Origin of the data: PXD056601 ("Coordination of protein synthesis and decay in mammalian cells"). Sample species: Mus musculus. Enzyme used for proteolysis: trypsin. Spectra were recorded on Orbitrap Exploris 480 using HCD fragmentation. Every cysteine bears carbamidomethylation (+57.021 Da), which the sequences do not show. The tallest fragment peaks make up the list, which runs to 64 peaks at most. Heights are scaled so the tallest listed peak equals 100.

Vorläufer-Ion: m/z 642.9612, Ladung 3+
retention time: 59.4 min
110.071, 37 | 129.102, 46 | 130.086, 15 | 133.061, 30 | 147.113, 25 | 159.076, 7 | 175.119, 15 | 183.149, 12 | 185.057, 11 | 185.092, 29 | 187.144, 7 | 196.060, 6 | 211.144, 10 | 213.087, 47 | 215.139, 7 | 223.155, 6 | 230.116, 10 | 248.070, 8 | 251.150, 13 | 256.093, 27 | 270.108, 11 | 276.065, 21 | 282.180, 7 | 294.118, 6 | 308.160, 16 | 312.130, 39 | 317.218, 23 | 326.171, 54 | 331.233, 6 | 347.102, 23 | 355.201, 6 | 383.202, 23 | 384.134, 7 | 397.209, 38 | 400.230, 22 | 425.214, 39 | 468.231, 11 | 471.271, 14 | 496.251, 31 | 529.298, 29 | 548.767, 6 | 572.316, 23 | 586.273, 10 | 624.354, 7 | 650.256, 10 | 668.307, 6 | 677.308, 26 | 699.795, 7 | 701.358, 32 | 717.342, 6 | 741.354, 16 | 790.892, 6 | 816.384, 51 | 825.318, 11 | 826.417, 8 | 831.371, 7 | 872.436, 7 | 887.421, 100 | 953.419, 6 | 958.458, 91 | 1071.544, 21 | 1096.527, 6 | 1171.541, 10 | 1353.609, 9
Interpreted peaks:
ion	m/z
y1 +K	147.113
y3 +GI	317.218
y5 +PD	529.298
y8 +DEV	872.436
y10 +HS	1096.527
y10(2+)	548.767
y12 +PC	1353.609
y12(2+)	677.308
y13(2+) +K	741.354
y14(2+) +V	790.892
y15(2+) +A	826.417
b2 +DC	276.065
b3 +A	347.102
b11(2+)	650.256
b12(2+) +V	699.795
y1-H2O	129.102
y1-NH3	130.086
y12-H2O(2+)	668.307
a2	248.070
internal PDG	270.108
imm H	110.071
Shortlist:
1. DCAVKPCHSDEVPDGIK (0.99)
Elemental formula: C79H127N23O29S2; Theoretical neutral mass: 1925.8611 Da; Precursor mass error: +0.3 ppm; Intensity explained: 27%; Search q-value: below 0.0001; From protein: ERO1-like protein alpha (Ero1a, Q8R180); Location: 98-114; Residues the ladder does not order: D1-C2, P6-C7, H8-S9, D10-E11, P13-D14, G15-I16
Probable co-eluting peptide: DPLAADETAPQR (2+, m/z 642.32): y1 175.119, b2 213.087, b3 326.171, b4 397.209, y3 400.230, y5 572.316, y6 701.358, y7 816.384, y8 887.421, y9 958.458, y10 1071.544